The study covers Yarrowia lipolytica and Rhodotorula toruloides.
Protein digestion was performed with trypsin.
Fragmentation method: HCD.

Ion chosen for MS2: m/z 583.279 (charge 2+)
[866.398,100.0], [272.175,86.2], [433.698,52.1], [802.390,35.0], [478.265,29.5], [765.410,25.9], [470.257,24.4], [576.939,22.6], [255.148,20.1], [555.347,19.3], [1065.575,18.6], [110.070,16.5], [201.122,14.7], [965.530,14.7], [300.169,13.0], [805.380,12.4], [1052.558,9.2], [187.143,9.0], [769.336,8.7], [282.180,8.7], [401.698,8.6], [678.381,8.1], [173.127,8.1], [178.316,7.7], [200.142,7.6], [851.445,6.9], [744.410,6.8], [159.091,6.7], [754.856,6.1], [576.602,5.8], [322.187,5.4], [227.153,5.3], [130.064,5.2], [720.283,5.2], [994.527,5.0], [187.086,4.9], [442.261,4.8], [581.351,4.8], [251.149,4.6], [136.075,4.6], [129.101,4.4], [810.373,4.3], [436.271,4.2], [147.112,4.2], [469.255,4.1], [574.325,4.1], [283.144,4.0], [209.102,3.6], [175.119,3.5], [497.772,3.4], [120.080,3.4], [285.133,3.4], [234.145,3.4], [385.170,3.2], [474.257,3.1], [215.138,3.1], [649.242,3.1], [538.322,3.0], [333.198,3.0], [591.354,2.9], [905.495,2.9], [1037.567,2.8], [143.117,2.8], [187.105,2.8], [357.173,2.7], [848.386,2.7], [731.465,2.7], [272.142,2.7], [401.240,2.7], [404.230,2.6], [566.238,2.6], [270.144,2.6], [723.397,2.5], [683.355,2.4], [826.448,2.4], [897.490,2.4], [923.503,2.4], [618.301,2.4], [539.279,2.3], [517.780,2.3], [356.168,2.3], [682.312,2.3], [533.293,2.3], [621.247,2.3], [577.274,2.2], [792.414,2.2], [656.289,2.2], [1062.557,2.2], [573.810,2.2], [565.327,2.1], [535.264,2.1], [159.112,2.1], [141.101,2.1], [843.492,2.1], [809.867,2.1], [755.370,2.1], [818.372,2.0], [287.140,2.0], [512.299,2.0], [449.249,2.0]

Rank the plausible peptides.
WIPSM(ox)MWAK
Estimated probability: 90%
Close rivals: WIPSMM(ox)WAK (5%)

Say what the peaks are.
{"129.10": "y1-H2O", "147.11": "y1", "159.09": "imm(W)", "201.12": "y2-NH3", "272.18": "a2", "300.17": "b2", "385.17": "y6^2", "401.70": "y7-CH4SO^2", "404.23": "y3", "433.70": "y7^2", "535.26": "y4", "618.30": "y5-CH4SO", "649.24": "internal-PSM(ox)MW", "682.31": "y5", "720.28": "internal-PSM(ox)MWA", "769.34": "y6", "802.39": "y7-CH4SO", "848.39": "y7-H2O", "866.40": "y7"}
Likely interfering peptide: LSVTSSIPFSK, charge 2, m/z 583.33; its peaks: y2 234.15, b4 401.24, y4 478.27, y6 678.38, y7 765.41, y9 965.53, y10 1052.56